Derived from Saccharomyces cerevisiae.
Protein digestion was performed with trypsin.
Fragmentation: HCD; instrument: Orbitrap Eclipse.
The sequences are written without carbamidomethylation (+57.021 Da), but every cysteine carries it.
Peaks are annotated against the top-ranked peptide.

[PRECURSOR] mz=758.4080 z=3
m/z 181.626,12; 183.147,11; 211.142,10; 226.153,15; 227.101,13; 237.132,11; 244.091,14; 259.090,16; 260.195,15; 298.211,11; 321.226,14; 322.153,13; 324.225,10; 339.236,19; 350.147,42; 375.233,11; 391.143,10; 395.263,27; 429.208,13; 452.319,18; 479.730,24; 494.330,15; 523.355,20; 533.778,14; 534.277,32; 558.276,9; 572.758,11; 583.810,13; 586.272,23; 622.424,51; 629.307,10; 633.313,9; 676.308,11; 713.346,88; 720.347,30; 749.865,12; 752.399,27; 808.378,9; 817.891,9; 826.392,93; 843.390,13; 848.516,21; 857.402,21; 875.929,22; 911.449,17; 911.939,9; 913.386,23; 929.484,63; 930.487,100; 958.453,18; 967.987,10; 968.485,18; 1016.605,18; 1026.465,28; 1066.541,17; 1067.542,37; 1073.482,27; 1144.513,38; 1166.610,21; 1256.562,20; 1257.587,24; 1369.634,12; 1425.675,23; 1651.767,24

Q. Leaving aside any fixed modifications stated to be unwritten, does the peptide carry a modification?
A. No modifications to list.

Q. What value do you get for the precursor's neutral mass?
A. It is 2272.202 Da, since (m/z − 1.00728) × 3 gives that value.

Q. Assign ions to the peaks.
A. y3 +ISR at 375.233 | y5 +EE at 633.313 | y6 +S at 720.347 | y7 +H at 857.402 | y7^2+ at 429.208 | y8 +T at 958.453 | y8^2+ at 479.730 | y9 +D at 1073.482 | y10 +A at 1144.513 | y10^2+ at 572.758 | y11 +L at 1257.587 | y11^2+ at 629.307 | y13 +PA at 1425.675 | y13^2+ at 713.346 | y15 +PE at 1651.767 | y15^2+ at 826.392 | y16^2+ +V at 875.929 | y17^2+ +A at 911.449 | y18^2+ +L at 967.987 | b2 +KP at 226.153 | b3 +I at 339.236 | b4 +L at 452.319 | b5 +A at 523.355 | b6 +V at 622.424 | b8 +PE at 848.516 | b10 +PA at 1016.605 | b3-H2O at 321.226 | parent-H2O^3+ at 752.399 | int PI-CO at 183.147 | int PI at 211.142 | int PE at 227.101 | int EE at 259.090 | int ILA at 298.211 | int PIL at 324.225 | int PILA at 395.263 | int PILAV at 494.330 | y18^2+ 13C at 968.485

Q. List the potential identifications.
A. KPILAVPEPALADTHSEEISR - 99%